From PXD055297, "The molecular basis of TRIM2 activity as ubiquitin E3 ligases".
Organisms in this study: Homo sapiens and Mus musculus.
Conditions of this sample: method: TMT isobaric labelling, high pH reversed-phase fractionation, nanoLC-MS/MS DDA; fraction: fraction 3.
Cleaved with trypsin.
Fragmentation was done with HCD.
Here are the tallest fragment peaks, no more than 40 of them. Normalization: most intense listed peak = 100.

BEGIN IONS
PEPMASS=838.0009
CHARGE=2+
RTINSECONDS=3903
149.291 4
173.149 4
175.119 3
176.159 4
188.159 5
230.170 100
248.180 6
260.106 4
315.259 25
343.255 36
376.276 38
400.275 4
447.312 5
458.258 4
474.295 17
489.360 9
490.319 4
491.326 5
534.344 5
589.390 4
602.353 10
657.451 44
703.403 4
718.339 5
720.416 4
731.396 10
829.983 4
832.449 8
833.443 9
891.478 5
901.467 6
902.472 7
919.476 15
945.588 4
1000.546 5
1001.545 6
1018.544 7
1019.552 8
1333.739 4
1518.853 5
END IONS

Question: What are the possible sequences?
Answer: (+229.16)-IMQETSVPALK(+229.16)
Estimated probability: 99%
Also possible: none close

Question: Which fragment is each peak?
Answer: [(230.170, "cleaved tag"), (657.451, "y4"), (376.276, "y1"), (343.255, "b1"), (315.259, "a1"), (474.295, "b2"), (919.476, "b6"), (602.353, "b3"), (731.396, "b4"), (489.360, "y2"), (1019.552, "b7 13C"), (832.449, "b5"), (1018.544, "b7"), (901.467, "b6-H2O"), (891.478, "a6"), (703.403, "a4"), (260.106, "int. MQ")]

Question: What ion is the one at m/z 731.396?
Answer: The peak at m/z 731.396 is b4: the first 4 residues (IMQE), charge 1+.